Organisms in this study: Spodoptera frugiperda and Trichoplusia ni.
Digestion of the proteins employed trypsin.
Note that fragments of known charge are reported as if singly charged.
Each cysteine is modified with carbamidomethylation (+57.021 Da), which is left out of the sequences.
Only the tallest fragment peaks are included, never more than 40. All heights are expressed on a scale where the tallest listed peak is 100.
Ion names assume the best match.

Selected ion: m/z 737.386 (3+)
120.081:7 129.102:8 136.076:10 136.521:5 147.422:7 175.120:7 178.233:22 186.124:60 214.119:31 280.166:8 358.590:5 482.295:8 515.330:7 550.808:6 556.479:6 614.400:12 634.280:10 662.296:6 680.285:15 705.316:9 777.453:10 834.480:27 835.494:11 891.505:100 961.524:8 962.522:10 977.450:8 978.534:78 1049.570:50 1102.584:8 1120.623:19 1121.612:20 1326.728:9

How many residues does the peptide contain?
A total of 21 residues.

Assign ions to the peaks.
y1 (175.120); y4 (515.330); y5 (614.400); y6 (777.453); y7 (834.480); y8 (891.505); y9 (978.534); y10 (1049.570); y11 (1120.623); b2 (214.119); b6 (680.285); b9 (977.450); y9-17 (961.524); y11-18 (1102.584); a2 (186.124); internal PLSLA (482.295); Y immonium (136.076); y9-17 M+1 (962.522)

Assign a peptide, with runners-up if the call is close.
NVSDYTPLSLAASGGYVNIIR
Probability correct: 99%

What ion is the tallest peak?
m/z 891.505 = y8; the last 8 residues (GGYVNIIR), charge 1+.

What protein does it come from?
Ankyrin repeat domain-containing protein 17 isoform X1 (LOC118270146, A0A9R0ECA8, Spodoptera frugiperda), residues 1336 to 1356; number of other genes with the same peptide: 2.